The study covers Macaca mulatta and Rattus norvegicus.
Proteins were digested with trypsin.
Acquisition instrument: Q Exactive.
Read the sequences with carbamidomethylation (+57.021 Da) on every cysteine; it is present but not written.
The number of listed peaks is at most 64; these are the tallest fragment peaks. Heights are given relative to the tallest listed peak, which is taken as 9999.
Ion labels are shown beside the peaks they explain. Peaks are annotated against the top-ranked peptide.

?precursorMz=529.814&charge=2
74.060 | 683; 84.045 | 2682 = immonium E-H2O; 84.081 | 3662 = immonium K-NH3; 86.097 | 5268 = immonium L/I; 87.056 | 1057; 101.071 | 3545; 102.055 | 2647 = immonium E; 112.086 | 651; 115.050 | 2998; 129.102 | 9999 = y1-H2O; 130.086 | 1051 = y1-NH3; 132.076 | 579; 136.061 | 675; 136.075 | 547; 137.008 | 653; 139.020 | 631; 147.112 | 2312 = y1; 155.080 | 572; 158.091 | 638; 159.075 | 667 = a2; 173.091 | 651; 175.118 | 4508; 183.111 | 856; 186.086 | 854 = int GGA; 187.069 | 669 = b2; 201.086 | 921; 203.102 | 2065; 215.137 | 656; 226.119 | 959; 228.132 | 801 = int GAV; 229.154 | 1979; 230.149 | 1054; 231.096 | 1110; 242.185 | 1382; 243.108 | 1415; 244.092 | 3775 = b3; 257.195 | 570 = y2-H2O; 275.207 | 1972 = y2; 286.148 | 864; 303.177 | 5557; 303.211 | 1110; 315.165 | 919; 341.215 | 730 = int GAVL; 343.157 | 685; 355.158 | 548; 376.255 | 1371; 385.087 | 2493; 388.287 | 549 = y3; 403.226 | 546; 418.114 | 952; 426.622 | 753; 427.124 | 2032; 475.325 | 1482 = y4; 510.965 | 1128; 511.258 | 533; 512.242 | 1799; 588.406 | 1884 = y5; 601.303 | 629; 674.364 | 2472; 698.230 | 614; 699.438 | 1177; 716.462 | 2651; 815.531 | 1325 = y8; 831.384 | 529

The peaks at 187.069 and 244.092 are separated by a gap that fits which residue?
Here the gap is 57.023, a match for glycine (G) with its residue mass of 57.021.

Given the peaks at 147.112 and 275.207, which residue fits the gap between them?
Spacing 128.095 -> lysine (K), residue mass 128.095.

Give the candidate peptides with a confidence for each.
GEGGAVLSLKK (confidence 0.99)

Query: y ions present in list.
y1, y2, y3, y4, y5 and y8.